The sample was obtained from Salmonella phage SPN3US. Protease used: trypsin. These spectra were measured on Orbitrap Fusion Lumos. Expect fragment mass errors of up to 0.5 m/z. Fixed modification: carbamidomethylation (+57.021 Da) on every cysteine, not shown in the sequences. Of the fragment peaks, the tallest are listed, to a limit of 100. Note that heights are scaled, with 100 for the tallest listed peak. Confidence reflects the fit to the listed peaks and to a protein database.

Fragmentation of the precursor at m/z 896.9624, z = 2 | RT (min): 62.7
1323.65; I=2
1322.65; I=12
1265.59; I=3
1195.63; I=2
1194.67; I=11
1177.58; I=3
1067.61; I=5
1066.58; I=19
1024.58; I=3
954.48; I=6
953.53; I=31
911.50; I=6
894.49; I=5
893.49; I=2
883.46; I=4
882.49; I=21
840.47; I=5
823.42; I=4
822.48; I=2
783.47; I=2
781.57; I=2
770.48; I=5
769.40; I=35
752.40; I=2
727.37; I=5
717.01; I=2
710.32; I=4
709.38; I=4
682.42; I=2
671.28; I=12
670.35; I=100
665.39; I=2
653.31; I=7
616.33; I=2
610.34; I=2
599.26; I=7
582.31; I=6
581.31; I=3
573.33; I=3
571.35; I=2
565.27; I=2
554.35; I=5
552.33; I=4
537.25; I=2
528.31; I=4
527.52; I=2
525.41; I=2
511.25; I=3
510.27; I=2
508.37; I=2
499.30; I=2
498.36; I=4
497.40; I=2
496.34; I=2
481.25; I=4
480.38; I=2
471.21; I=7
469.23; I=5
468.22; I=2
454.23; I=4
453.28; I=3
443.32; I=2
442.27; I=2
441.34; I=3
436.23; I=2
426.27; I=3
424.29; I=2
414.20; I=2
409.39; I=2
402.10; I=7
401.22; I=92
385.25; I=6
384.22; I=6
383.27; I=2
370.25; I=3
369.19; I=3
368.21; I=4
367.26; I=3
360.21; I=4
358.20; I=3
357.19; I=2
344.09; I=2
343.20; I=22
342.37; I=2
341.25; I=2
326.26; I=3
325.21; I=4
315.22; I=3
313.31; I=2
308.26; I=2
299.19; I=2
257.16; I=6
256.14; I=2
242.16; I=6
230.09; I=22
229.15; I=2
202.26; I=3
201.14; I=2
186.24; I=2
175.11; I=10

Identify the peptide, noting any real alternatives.
1. NDLQGAQLAIVPGDPER: 0.99

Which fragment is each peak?
y(1) 175.11
y(3) 401.22
y(5) 573.33
y(6) 670.35
y(7) 769.40
y(8) 882.49
y(9) 953.53
y(10) 1066.58
y(11) 1194.67
y(13) 1322.65
b(2) 230.09
b(3) 343.20
b(4) 471.21
b(5) 528.31
b(6) 599.26
b(7) 727.37
b(8) 840.47
b(9) 911.50
b(10) 1024.58
y(3)-18 383.27
y(3)-17 384.22
y(6)-17 653.31
b(3)-18 325.21
b(4)-18 453.28
b(4)-17 454.23
b(5)-17 511.25
b(6)-18 581.31
b(6)-17 582.31
b(7)-18 709.38
b(7)-17 710.32
b(8)-18 822.48
b(8)-17 823.42
b(9)-18 893.49
b(9)-17 894.49
a(3) 315.22
a(6) 571.35
y(3) 13C 402.10
y(6) 13C 671.28
y(7) 13C 770.48
y(9) 13C 954.48
y(10) 13C 1067.61
y(11) 13C 1195.63
y(13) 13C 1323.65

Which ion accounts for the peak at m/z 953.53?
m/z 953.53 is labelled y(9), which refers to the last 9 residues (AIVPGDPER), charge 1+.

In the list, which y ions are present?
y1, y3, y5, y6, y7, y8, y9, y10, y11 and y13.

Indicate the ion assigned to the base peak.
For m/z 670.35, the assignment is y(6): the last 6 residues (PGDPER), charge 1+.

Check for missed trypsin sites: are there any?
The peptide contains none.